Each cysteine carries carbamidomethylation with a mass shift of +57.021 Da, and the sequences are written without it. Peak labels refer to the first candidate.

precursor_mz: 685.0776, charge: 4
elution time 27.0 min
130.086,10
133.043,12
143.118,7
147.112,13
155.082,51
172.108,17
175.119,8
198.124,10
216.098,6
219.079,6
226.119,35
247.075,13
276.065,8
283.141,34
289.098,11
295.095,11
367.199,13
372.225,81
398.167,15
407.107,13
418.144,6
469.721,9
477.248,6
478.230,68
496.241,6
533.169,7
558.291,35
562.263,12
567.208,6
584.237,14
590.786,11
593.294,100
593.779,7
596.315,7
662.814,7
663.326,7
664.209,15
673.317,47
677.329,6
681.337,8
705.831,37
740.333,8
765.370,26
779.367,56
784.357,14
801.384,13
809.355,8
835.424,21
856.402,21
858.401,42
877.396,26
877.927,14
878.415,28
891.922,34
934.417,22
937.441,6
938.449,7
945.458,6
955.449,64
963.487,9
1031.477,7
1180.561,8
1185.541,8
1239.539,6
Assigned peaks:
147.112 y_1+
372.225 y_4+
558.291 y_6+
673.317 y_7+
801.384 y_8+
858.401 y_9+
955.449 y_10+
478.230 y_10++
1180.561 y_13+
590.786 y_13++
398.167 b_5+
740.333 b_8+
877.396 b_9+
934.417 b_10+
1031.477 b_11+
1185.541 b_13+
677.329 b_15++
705.831 b_16++
779.367 b_17++
856.402 b_19++
891.922 b_20++
130.086 y_1-NH3+
784.357 y_8-NH3+
937.441 y_10-H2O+
469.721 y_10-NH3++
155.082 int GP
226.119 int GPA
283.141 int PGQ
477.248 int PPGPAG
584.237 int PGQN(deam)GE
938.449 y_10-H2O+ isotope
Possible peptides:
#1 GGPGERGEHGPPGPAGFPGAPGQN(deam)GEPGAK | very high
Modifications: deamidation on N24 | Theoretical neutral mass: 2736.2641 Da | Precursor error: +6.3 ppm | Measured neutral mass: 2736.281 Da | Order taken from the database: G1-E5, R6-E8, P12-G13, P14-A15, P18-G19, G25-E26, P27-A29

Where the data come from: The biological material was derived from Mus musculus. The study tests how loss of POGLUT2/3-mediated O-glucosylation affects fibrillins and other extracellular matrix proteins in mice. Primary fibroblasts from Poglut2/3 double knockout and wild-type mice were cultured, and conditioned medium and deposited extracellular matrix were analysed by glycoproteomics and label-free proteomics. The sample was digested using trypsin. The instrument in this experiment was Q Exactive; ions were fragmented by HCD.